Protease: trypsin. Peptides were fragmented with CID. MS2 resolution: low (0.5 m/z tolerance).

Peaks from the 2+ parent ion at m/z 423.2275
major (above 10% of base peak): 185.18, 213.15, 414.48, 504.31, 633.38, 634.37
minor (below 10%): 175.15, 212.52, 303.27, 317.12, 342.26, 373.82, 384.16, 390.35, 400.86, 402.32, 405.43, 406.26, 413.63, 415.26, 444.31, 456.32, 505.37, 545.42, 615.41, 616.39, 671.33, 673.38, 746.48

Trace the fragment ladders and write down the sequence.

The precursor, m/z 423.2275 with charge state 2+, has neutral mass 844.440 Da.

y series, read from the C-terminus, beginning at water plus a proton (19.018):
y1 175.15: +156.13 = R
y2 303.27: +128.12 = K/Q
y3 390.35: +87.08 = S
y4 504.31: +113.96 = N
y5 633.38: +129.07 = E
y6 746.48: +113.10 = L/I
What remains between the final y ion and the whole peptide (MH+)? 98.97 = V

b series read N-terminus first; origin at a proton (1.007):
b2 213.15: +212.14 = a gap, perhaps D + P, or L/I + V
b3 342.26: +129.11 = E
b4 456.32: +114.06 = N
Beyond the last b ion, up to the whole peptide (MH+, less water): 371.12 = a stretch that the mass alone does not identify

The peptide comes out as VIENSQR, calculated mass 844.440 Da. Note that the steps do not separate L from I or K from Q.

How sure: 0.99
Annotated peaks: 175.15: y_1, 185.18: a_2, 213.15: b_2, 303.27: y_2, 342.26: b_3, 373.82: y_6^2, 390.35: y_3, 414.48: p-18^2, 456.32: b_4, 504.31: y_4, 505.37: y_4 iso1, 615.41: y_5-18, 616.39: y_5-17, 633.38: y_5, 634.37: y_5 iso1, 746.48: y_6